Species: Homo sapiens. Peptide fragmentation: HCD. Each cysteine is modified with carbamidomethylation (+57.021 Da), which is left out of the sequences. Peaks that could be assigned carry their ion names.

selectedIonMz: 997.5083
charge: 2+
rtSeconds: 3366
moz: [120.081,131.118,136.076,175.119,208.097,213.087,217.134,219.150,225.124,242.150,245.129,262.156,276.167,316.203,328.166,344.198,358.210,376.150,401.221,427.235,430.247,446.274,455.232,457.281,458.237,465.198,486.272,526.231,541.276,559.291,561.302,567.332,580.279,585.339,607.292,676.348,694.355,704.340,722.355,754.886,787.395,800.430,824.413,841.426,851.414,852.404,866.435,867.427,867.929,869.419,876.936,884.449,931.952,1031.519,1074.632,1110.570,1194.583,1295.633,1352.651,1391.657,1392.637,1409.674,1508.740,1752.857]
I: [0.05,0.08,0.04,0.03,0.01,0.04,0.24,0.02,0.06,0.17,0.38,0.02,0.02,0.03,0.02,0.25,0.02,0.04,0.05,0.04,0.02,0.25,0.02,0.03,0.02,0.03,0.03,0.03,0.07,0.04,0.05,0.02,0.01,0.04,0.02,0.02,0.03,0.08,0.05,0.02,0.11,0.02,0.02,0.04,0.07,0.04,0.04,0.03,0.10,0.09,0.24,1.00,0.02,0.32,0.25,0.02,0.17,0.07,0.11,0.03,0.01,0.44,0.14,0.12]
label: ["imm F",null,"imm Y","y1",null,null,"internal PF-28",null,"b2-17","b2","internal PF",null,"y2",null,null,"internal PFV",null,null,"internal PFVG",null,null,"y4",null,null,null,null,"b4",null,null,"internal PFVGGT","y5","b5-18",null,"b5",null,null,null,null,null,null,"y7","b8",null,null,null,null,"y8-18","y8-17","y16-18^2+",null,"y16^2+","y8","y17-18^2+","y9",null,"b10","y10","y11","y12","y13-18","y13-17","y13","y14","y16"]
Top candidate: LQPFVGGTYFPPEDGLTR 99%
Mods: none
Chemical formula: C93H136N22O27
Calculated mass: 1992.9945 Da
Intensity explained: 79%
Cleavages seen: 13 of 17
Protein match: Spermatogenesis-associated protein 20 (SPATA20, Q8TB22)
Protein positions: 174-191
Organism: Homo sapiens
Residues the ladder does not order: L1-Q2, P3-F4, P12-E13, G15-L16